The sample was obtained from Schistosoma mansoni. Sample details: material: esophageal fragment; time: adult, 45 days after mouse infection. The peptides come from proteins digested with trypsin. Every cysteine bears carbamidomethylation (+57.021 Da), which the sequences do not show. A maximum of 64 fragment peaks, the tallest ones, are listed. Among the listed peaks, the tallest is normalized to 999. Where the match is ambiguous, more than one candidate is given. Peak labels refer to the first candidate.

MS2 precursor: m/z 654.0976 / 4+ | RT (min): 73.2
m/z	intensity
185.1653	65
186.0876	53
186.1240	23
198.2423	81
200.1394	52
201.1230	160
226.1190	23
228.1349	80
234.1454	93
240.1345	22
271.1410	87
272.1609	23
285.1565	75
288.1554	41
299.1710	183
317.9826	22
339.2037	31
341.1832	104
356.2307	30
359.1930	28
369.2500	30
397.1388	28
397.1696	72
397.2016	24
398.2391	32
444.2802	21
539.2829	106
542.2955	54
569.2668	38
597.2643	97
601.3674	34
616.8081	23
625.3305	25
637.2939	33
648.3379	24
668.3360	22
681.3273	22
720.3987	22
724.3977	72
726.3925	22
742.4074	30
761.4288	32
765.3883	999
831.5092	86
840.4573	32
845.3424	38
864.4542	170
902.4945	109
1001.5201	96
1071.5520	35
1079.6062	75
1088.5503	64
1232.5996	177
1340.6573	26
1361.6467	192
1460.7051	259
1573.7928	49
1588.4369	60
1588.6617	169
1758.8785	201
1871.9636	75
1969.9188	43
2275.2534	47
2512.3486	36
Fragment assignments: 186.0876 (NA internal), 200.1394 (IN-CO internal), 201.1230 (b2), 228.1349 (IN internal), 234.1454 (y2), 271.1410 (GNV internal), 272.1609 (LSA internal), 285.1565 (LGN internal), 288.1554 (b3), 299.1710 (INA internal), 341.1832 (b4-H2O), 359.1930 (b4), 398.2391 (VINA internal), 616.8081 (y11²⁺), 625.3305 (b7-H2O), 668.3360 (y5), 681.3273 (y12²⁺), 724.3977 (b8-H2O), 742.4074 (b8), 765.3883 (y6), 864.4542 (y7), 1001.5201 (y8), 1071.5520 (y20²⁺), 1088.5503 (y9), 1232.5996 (y11), 1361.6467 (y12), 1460.7051 (y13), 1573.7928 (y14), 1758.8785 (y16), 1871.9636 (y17)
Assignment: SLSALGNVINALVEGSSHVPYRDSK
Confidence in the match: 0.99
Other possibilities: none
Modified residues: none | Chemical formula: C113H185N33O38 | Precursor error: +2.1 ppm | Backbone bonds with an ion: 16 of 24 | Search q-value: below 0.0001 | Source protein: Kinesin heavy chain (A0A3Q0KBF8) | Residues whose order the peaks leave open: S1-L2, G6-V8, N10-A11, G15-S16, Y21-D23, S24-K25